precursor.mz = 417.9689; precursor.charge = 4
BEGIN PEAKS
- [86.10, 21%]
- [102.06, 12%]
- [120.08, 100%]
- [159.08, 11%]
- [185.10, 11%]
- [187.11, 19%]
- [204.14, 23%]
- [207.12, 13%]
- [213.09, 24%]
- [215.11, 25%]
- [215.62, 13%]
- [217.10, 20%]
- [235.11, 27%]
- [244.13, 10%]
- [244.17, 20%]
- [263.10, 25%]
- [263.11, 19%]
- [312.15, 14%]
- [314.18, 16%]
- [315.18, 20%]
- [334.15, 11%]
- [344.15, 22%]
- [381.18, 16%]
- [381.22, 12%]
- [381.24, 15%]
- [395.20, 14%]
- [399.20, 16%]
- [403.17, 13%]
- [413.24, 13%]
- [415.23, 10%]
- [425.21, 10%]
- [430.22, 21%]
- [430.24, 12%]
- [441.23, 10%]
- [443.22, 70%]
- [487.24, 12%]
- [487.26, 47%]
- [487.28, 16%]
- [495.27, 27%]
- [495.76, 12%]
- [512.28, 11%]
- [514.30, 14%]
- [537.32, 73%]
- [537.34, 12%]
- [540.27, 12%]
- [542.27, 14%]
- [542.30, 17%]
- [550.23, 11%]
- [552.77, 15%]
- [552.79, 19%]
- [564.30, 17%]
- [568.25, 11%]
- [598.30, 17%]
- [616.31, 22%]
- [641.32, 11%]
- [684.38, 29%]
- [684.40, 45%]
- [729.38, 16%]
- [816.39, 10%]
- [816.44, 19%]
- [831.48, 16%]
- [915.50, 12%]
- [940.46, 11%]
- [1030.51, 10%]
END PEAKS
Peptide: VDVEVPDVSLEGPEGK, probability 90%
Precursor mass error: +12.6 ppm | Bond coverage: 7 of 15 | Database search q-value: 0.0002 | Protein match: Neuroblast differentiation-associated protein AHNAK (AHNAK, Q09666) | Taxon: Homo sapiens | Precursor neutral mass: 1667.846 Da | Residues the ladder does not order: V1-E4, D7-S9, L10-E11, P13-E14, G15-K16
Peak labels: 102.06: imm E | 187.11: a2 | 204.14: y2 | 244.13: y5^2+ | 425.21: b4-18 | 430.22: y4 | 443.22: b4 | 487.26: y5 | 542.27: b5 | 729.38: y7 | 940.46: b9 | 1030.51: y10

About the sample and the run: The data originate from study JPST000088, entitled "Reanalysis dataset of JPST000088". Origin (species): Homo sapiens. Digestion: trypsin. The data come from TripleTOF 5600.